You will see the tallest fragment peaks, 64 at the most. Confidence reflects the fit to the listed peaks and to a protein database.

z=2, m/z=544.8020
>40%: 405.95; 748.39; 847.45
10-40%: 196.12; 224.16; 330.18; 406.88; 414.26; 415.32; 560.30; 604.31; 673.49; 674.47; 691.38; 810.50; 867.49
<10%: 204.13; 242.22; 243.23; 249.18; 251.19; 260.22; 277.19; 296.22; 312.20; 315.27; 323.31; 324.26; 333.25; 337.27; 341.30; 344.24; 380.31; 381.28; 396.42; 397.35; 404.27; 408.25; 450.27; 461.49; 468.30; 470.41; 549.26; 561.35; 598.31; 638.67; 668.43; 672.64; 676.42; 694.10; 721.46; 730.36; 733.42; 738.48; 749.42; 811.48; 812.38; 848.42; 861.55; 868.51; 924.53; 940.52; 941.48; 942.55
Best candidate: QLVGSVTAEGK
Certainty: 99%
Error: +1.9 ppm; Matched intensity: 41%; Bonds covered: 7 of 10; Protein match: YicC family protein (B9G79_11030, A0A1Z3N9B0); Taxon: Bdellovibrio bacteriovorus
Fragment ions: y2 = 204.13, y3 = 333.25, y4 = 404.27, y6 = 604.31, y7 = 691.38, y8 = 748.39, y9 = 847.45, b2 = 242.22, b3 = 341.30, y8-H2O = 730.36, b2-H2O = 224.16, b3-H2O = 323.31, b3-NH3 = 324.26, b4-H2O = 380.31, b4-NH3 = 381.28, b5-NH3 = 468.30, b7-NH3 = 668.43, b8-H2O = 738.48, b9-H2O = 867.49, b10-H2O = 924.53, y8 13C = 749.42, y9 13C = 848.42

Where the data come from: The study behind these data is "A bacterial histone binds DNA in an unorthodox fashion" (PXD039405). Sample details: organism: Bdellovibrio bacteriovorus; material: cells; extract: sucrose gradient top fraction (soluble cytosolic proteins); method: LTQ Orbitrap Velos, CID, 120 min stepped gradient. Protein cleavage by trypsin. The method of fragmentation was CID. Low-resolution MS/MS; allow 0.5 m/z on fragment masses.